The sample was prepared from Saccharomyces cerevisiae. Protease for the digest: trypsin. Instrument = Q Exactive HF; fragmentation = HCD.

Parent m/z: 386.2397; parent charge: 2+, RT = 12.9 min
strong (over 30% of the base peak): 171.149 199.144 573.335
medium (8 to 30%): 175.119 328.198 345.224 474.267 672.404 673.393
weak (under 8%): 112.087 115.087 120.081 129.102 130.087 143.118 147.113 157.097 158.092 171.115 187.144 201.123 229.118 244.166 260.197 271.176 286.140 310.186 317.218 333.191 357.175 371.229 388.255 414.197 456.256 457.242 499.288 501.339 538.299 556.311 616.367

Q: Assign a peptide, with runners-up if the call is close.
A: {"VVVEGLR": "very strong"}

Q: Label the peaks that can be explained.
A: 175.119 (y1); 345.224 (y3); 474.267 (y4); 573.335 (y5); 672.404 (y6); 199.144 (b2); 158.092 (y1-17); 271.176 (y2-17); 328.198 (y3-17); 456.256 (y4-18); 457.242 (y4-17); 556.311 (y5-17); 171.149 (a2); 201.123 (int VE-28); 229.118 (int VE); 286.140 (int VEG); 112.087 (Imm-R-17)

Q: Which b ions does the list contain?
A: b2.

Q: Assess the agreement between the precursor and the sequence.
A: With a calculated m/z of 386.2398, the error comes to -0.2 ppm.

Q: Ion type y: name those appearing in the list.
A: y1, y3, y4, y5 and y6.

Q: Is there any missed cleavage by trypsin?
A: The peptide contains none.